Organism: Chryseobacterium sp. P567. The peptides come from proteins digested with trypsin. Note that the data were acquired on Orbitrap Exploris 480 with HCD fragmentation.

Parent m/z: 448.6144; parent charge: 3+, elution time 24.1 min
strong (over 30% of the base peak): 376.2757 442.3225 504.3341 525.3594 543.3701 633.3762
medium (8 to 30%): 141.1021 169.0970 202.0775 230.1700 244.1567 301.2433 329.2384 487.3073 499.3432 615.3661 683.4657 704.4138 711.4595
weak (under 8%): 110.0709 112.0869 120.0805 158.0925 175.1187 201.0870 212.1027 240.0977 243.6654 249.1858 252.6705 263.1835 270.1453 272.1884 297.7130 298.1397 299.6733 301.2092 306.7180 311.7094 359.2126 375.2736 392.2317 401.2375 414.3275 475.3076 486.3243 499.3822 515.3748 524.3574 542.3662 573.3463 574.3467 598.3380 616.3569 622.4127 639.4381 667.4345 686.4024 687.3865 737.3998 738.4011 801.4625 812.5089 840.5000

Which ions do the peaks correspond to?
y1 +K(+229.16) at 376.2757 | y2 +Q at 504.3341 | y2++ at 252.6705 | y3 +E at 633.3762 | y4 +A at 704.4138 | y5 +P at 801.4625 | y5++ at 401.2375 | b1 +(+229.16)-V at 329.2384 | b2 +L at 442.3225 | b3 +T at 543.3701 | b5 +PA at 711.4595 | b6 +E at 840.5000 | y2-H2O at 486.3243 | y2-NH3 at 487.3073 | y2-NH3++ at 244.1567 | y3-H2O at 615.3661 | y4-H2O at 686.4024 | y4-NH3 at 687.3865 | y5-H2O++ at 392.2317 | b3-H2O at 525.3594 | b4-H2O at 622.4127 | a1 at 301.2433 | a2 at 414.3275 | a3 at 515.3748 | a5 at 683.4657 | a6 at 812.5089 | internal-PA-CO at 141.1021 | internal-PA at 169.0970 | internal-AE at 201.0870 | internal-TPA at 270.1453 | internal-PAE at 298.1397 | whole tag at 230.1700

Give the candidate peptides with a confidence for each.
(+229.16)-VLTPAEQK(+229.16) (near certain)

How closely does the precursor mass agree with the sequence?
Expected m/z 448.6148; deviation -0.9 ppm.

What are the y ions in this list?
y1, y2, y3, y4 and y5.